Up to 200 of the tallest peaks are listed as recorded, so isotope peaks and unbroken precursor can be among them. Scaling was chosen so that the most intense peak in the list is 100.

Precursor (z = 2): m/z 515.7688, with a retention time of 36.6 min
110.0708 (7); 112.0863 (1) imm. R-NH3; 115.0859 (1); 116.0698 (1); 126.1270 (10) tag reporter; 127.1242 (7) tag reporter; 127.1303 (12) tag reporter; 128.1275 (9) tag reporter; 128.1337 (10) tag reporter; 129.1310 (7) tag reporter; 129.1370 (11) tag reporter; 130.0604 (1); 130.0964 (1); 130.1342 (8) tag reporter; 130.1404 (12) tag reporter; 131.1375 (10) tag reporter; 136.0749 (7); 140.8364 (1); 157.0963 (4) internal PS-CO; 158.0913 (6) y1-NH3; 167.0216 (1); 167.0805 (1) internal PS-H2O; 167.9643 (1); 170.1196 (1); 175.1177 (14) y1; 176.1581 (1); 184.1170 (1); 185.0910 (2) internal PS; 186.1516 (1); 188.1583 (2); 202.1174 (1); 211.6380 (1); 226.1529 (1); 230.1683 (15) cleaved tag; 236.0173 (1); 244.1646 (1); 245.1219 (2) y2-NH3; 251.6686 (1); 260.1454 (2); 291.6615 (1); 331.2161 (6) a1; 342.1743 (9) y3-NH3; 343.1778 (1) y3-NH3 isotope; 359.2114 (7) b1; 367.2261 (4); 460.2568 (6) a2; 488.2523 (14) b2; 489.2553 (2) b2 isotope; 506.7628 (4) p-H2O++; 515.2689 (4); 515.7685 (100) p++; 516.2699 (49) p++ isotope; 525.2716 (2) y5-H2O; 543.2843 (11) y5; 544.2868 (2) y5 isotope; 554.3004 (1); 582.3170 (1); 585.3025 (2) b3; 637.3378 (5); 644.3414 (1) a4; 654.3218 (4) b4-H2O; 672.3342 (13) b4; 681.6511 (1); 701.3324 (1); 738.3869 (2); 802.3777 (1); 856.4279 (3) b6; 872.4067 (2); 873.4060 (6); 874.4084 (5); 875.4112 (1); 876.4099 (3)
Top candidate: [TMT6plex]-EEPSPSR (highly likely)
Mods: a TMT 6/10/11-plex tag on the N-terminus | Mass error: -6.1 ppm | Measured neutral mass: 1029.523 Da
Looks chimeric with: [TMT6plex]-HTNYTM[Oxidation]EHIR/3 at m/z 516.26, with y4 at 554.3004, b3 at 582.3170, y5 at 701.3324, y6 at 802.3777

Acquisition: Species in the dataset: Mus musculus and Rattus norvegicus. Proteins were cut into peptides with trypsin. Mass spectrometer used: Q Exactive HF.